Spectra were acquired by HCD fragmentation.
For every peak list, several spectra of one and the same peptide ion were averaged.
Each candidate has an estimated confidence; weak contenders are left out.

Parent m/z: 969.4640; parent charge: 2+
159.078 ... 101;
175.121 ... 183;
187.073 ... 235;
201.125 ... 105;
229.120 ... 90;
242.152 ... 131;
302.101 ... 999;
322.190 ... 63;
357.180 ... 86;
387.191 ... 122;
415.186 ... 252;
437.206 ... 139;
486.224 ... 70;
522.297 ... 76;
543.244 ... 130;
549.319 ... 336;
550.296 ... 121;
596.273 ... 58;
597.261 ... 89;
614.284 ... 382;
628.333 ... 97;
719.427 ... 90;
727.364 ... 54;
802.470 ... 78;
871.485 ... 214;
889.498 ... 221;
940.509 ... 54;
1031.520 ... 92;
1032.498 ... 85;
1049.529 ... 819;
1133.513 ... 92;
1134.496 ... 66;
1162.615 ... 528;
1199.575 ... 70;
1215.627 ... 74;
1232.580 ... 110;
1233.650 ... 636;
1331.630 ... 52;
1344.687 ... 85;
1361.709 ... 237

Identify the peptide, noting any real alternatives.
DADLQAIC[+57.0215]S[+114.0429]MGINLFR
Confidence: 0.99
Other contenders: none in contention

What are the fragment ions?
175.121: y1
322.190: y2
549.319: y4
719.427: y6
187.073: b2
302.101: b3
415.186: b4
543.244: b5
614.284: b6
727.364: b7
596.273: b6-H2O
597.261: b6-NH3
159.078: a2
387.191: a4
357.180: DLQ internal

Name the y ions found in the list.
y1, y2, y4 and y6.